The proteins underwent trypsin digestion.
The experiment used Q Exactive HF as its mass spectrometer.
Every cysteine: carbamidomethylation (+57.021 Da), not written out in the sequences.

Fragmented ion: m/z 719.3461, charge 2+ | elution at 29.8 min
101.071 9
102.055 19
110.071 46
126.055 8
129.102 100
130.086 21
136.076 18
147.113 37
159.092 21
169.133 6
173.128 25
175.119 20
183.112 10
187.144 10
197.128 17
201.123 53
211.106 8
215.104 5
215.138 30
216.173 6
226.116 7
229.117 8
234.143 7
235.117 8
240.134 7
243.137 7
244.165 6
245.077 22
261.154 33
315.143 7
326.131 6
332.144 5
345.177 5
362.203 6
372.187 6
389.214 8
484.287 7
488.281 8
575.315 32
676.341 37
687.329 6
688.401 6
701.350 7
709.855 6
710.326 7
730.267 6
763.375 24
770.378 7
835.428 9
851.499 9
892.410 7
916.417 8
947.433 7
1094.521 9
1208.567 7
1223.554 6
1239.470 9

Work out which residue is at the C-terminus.
K (lysine).

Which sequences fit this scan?
LTETTESPGFNNK
Certainty: 99%
Alternative assignments: n/a

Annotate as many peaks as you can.
147.113 -> y1 +K | 261.154 -> y2 +N | 676.341 -> y6 | 763.375 -> y7 +S | 892.410 -> y8 +E | 1094.521 -> y10 +TT | 1223.554 -> y11 +E | 215.138 -> b2 +LT | 916.417 -> b9 | 129.102 -> y1-H2O | 130.086 -> y1-NH3 | 197.128 -> b2-H2O | 187.144 -> a2 | 332.144 -> int. TET | 102.055 -> imm E

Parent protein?
Sema domain-containing protein (A0A7M7TAU1), residues 665 to 677; number of other genes with the same peptide: 2.